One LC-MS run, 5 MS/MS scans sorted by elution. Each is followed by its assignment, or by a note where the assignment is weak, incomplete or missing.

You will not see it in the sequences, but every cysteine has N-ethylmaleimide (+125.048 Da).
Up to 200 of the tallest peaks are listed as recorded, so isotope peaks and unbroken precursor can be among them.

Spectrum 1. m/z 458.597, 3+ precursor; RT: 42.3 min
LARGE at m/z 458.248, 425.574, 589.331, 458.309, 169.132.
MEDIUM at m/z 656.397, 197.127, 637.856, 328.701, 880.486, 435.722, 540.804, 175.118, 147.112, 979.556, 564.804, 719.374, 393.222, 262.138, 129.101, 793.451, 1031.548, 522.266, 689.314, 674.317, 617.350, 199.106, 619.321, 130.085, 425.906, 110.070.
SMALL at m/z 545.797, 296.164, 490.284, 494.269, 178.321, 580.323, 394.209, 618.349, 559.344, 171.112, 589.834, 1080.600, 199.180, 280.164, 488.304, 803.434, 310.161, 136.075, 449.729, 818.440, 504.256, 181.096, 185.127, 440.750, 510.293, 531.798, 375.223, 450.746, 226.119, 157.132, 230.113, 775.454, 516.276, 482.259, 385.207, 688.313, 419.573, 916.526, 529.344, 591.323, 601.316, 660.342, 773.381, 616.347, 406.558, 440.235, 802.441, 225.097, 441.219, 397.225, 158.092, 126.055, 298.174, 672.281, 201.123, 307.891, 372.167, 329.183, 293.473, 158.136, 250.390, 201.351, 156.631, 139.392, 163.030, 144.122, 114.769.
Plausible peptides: {"VPPTVSHPALLDK": "firm, 99%"}
Calculated monoisotopic mass: 1372.7715 Da; Explained intensity: 55%; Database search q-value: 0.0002
Assigned peaks: H immonium at 110.070, y1-H2O at 129.101, y1-NH3 at 130.085, y1 at 147.112, internal AL-CO at 157.132, a2 at 169.132, internal PT-CO at 171.112, internal PT-H2O at 181.096, internal AL at 185.127, b2 at 197.127, internal PT at 199.106, internal TV at 201.123, internal SH at 225.097, y2 at 262.138, internal PTV-H2O at 280.164, internal PTV at 298.174, y6²⁺ at 328.701, y3 at 375.223, internal PTVS at 385.207, y11³⁺ at 393.222, y7²⁺ at 397.225, y12³⁺ at 425.574, y12³⁺ 13C at 425.906, y8²⁺ at 440.750, internal PPTVS at 482.259, y4 at 488.304, y9²⁺ at 490.284, internal PALLD at 510.293, internal PTVSH at 522.266, y10-H2O²⁺ at 531.798, y10²⁺ at 540.804, y5 at 559.344, y11-H2O²⁺ at 580.323, y11²⁺ at 589.331, y11²⁺ 13C at 589.834, internal PPTVSH at 619.321, y12²⁺ at 637.856, y6 at 656.397, y7 at 793.451, y8 at 880.486, y9 at 979.556, y10 at 1080.600

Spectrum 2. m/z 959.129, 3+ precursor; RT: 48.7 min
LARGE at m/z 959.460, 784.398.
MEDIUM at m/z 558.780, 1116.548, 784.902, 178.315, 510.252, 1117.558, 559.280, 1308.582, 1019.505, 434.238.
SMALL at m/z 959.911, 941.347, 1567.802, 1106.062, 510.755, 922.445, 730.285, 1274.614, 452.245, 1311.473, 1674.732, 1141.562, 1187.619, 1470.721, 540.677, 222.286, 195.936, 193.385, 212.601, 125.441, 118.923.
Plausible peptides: {"FGDM(ox)QATLTGQAAPPVSAPPPSGPSGQHR": "tentative, 60%", "another sequence or form": "tentative, 40%"}
Assigned peaks: internal PPVSA at 452.245, y10²⁺ at 510.252, y10²⁺ 13C at 510.755, y11²⁺ at 558.780, y11²⁺ 13C at 559.280, y16²⁺ at 784.398, y16²⁺ 13C at 784.902, y9 at 922.445, y10 at 1019.505, y11 at 1116.548, y11 13C at 1117.558, y13 at 1274.614, b13 at 1308.582, y15 at 1470.721, y16 at 1567.802

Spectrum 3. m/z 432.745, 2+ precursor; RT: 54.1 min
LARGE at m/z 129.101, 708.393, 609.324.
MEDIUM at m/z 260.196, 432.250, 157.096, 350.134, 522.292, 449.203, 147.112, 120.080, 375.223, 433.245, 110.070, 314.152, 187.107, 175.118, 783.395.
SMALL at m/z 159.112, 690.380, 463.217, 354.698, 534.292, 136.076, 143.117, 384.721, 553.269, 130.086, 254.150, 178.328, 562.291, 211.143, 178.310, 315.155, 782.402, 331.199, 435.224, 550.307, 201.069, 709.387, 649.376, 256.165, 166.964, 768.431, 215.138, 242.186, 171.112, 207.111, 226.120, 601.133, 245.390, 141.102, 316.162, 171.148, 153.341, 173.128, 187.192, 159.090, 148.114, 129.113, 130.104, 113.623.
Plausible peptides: {"GVVSFDIK": "firm, 99%"}
Calculated monoisotopic mass: 863.4753 Da; Explained intensity: 74%; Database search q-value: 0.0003
Assigned peaks: F immonium at 120.080, a2 at 129.101, y1-NH3 at 130.086, a2 13C at 130.104, y1 at 147.112, y1 13C at 148.114, b2 at 157.096, internal VS-CO at 159.112, internal VS at 187.107, y2-H2O at 242.186, b3 at 256.165, y2 at 260.196, internal SFD at 350.134, y6²⁺ at 354.698, y3 at 375.223, internal VVSF at 433.245, internal VSFD at 449.203, internal SFDI at 463.217, y4 at 522.292, y5 at 609.324, y6-H2O at 690.380, y6 at 708.393

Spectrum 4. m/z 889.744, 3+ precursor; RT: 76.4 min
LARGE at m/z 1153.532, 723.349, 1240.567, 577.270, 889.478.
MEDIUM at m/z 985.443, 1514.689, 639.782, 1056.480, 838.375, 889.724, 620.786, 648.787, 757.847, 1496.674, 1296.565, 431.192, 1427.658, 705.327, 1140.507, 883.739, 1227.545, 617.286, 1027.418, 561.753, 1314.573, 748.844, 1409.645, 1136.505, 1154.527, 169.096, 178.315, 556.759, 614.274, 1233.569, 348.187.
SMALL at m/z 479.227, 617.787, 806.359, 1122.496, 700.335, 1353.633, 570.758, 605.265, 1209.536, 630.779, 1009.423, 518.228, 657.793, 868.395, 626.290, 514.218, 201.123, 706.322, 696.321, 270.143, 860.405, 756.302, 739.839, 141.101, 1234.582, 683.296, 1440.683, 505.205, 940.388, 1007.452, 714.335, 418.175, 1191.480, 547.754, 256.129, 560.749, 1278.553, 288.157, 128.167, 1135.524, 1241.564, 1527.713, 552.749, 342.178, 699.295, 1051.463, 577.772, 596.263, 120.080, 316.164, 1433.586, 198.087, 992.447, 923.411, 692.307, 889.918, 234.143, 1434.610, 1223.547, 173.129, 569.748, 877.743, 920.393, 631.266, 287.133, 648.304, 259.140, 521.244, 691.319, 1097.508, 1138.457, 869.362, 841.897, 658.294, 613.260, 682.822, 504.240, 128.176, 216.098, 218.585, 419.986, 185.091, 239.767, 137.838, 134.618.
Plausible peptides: {"ASGAMGSHGPSSLSSLSPAFDPFMNSK": "firm, 99%"}
Calculated monoisotopic mass: 2666.2105 Da; Explained intensity: 72%; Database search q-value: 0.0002
Assigned peaks: F immonium at 120.080, internal PA-CO at 141.101, internal PA at 169.096, internal SL-CO at 173.129, internal PS at 185.091, b3-H2O at 198.087, internal SL at 201.123, b3 at 216.098, y2 at 234.143, internal SPA at 256.129, a4 at 259.140, internal SSL-H2O at 270.143, b4 at 287.133, internal SSL at 288.157, internal PAF at 316.164, y3 at 348.187, b5 at 418.175, internal PAFD at 431.192, y4 at 479.227, b12-H2O²⁺ at 505.205, b12²⁺ at 514.218, b13-H2O²⁺ at 561.753, b13²⁺ at 570.758, y10²⁺ at 577.270, y10²⁺ 13C at 577.772, b14-H2O²⁺ at 605.265, b14²⁺ at 614.274, y11²⁺ at 620.786, y5 at 626.290, b15-H2O²⁺ at 648.787, b15²⁺ at 657.793, b15²⁺ 13C at 658.294, y6-NH3 at 706.322, b16²⁺ at 714.335, y6 at 723.349, b17-H2O²⁺ at 748.844, b9 at 756.302, b17²⁺ at 757.847, y7 at 838.375, b19²⁺ at 841.897, parent-H2O³⁺ at 883.739, b11 at 940.388, y8 at 985.443, b12-H2O at 1009.423, b12 at 1027.418, y9 at 1056.480, b13-H2O at 1122.496, y10-H2O at 1135.524, y10-NH3 at 1136.505, b13 at 1140.507, y10 at 1153.532, y10 13C at 1154.527, b14-H2O at 1209.536, y11-NH3 at 1223.547, b14 at 1227.545, y11 at 1240.567, y11 13C at 1241.564, b15-H2O at 1296.565, b15 at 1314.573, b16-H2O at 1409.645, b16 at 1427.658, y13 at 1440.683, b17-H2O at 1496.674, b17 at 1514.689, y14 at 1527.713

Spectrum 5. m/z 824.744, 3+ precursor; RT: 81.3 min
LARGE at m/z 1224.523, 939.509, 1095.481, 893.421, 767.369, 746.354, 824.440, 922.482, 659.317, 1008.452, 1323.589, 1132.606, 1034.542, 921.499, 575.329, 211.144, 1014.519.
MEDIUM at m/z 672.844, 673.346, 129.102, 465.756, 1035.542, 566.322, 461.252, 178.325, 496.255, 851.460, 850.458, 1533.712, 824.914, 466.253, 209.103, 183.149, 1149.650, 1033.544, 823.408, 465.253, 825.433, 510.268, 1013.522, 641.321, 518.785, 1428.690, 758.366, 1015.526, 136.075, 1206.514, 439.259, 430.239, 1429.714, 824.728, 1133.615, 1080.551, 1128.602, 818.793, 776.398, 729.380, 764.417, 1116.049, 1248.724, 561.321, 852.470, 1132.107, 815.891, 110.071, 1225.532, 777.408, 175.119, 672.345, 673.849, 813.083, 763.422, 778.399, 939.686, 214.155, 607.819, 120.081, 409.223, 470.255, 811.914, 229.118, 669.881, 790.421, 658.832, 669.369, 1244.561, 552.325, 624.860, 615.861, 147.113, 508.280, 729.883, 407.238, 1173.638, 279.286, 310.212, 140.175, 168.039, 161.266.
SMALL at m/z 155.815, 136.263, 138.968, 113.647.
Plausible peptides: {"QLYQHLGVPLVESDFSYSFSR": "firm, 99%"}
Calculated monoisotopic mass: 2471.2121 Da; Explained intensity: 54%; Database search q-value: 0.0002
Assigned peaks: H immonium at 110.071, F immonium at 120.081, Y immonium at 136.075, y1 at 175.119, internal PL-CO at 183.149, internal PL at 211.144, a2 at 214.155, internal VE at 229.118, internal VPL at 310.212, y3 at 409.223, internal PLVE at 439.259, b8-H2O²⁺ at 461.252, b8²⁺ at 470.255, y4 at 496.255, b9-NH3²⁺ at 510.268, b9²⁺ at 518.785, b10-H2O²⁺ at 566.322, b10²⁺ at 575.329, b11-H2O²⁺ at 615.861, b11²⁺ at 624.860, internal PLVESD at 641.321, y5 at 659.317, y6 at 746.354, y13-H2O²⁺ at 758.366, y13²⁺ at 767.369, b14²⁺ at 790.421, y7 at 893.421, b8-H2O at 921.499, b8-NH3 at 922.482, b8 at 939.509, y8 at 1008.452, y9 at 1095.481, y19²⁺ at 1116.049, b10 at 1149.650, y10-H2O at 1206.514, y10 at 1224.523, y10 13C at 1225.532, b11 at 1248.724, y11 at 1323.589

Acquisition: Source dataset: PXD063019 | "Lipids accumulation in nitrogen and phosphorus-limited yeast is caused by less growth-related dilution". Organisms in this study: Yarrowia lipolytica and Rhodotorula toruloides. Experimental condition: strain: IFO0880; material: cells; method: label-free data-dependent acquisition, Orbitrap Fusion Lumos. Digestion of the proteins employed trypsin. Fragmented using HCD.